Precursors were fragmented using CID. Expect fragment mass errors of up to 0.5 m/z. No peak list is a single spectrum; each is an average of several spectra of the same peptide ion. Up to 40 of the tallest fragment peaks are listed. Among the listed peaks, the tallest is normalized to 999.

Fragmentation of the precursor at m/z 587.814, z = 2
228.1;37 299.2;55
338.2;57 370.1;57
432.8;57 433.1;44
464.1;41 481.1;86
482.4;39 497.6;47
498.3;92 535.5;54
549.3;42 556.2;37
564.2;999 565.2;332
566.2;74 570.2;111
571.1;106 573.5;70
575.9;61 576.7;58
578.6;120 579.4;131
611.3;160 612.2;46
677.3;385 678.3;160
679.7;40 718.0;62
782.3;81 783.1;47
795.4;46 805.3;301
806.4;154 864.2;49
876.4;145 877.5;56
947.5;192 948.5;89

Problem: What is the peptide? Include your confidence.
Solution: LNAAQIPEYR
ID confidence: very high, 99%

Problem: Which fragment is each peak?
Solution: 564.2 y4; 677.3 y5; 565.2 y4 isotope; 805.3 y6; 947.5 y8; 611.3 b6; 678.3 y5 isotope; 806.4 y6 isotope; 876.4 y7; 578.6 prec-H2O²⁺; 498.3 b5; 948.5 y8 isotope; 481.1 b5-NH3; 338.2 y2; 370.1 b4; 877.5 y7 isotope; 299.2 b3; 612.2 b6 isotope; 228.1 b2

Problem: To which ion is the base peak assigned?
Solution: Peak at m/z 564.2, assigned y4: the last 4 residues (PEYR), charge 1+.

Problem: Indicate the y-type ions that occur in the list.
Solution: y2, y4, y5, y6, y7 and y8.